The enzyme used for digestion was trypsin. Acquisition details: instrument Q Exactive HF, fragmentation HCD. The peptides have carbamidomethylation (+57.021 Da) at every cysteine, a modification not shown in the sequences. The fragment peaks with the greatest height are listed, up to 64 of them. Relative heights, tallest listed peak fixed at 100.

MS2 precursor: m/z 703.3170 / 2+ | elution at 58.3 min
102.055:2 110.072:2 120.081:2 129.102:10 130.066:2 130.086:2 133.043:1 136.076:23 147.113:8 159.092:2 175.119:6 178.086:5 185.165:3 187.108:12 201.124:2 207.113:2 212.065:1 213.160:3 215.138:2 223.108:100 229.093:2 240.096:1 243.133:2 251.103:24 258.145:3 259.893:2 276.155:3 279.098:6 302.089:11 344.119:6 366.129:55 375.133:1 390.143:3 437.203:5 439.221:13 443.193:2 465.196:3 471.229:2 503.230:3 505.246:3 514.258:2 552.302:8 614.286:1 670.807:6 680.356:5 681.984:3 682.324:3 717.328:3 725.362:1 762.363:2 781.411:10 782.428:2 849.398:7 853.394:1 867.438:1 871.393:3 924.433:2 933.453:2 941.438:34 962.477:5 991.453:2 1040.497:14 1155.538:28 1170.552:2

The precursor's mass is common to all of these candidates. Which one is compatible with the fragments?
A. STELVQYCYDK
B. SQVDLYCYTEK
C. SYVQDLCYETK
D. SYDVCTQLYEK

The answer is D. A count of matched b and y ions gives 1 for A, 2 for B, 3 for C and 13 for D.

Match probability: 99%
Labelled peaks:
102.055	Imm-E
129.102	y1-H2O
130.086	y1-NH3
133.043	Imm-C(cam)
136.076	Imm-Y
147.113	y1
223.108	a2
251.103	b2
258.145	y2-H2O
276.155	y2
279.098	internal YD
366.129	b3
375.133	internal DVC
390.143	internal CTQ
437.203	a4
439.221	y3
465.196	b4
471.229	y7^2
503.230	internal CTQL
552.302	y4
680.356	y5
781.411	y6
941.438	y7
1040.497	y8
1155.538	y9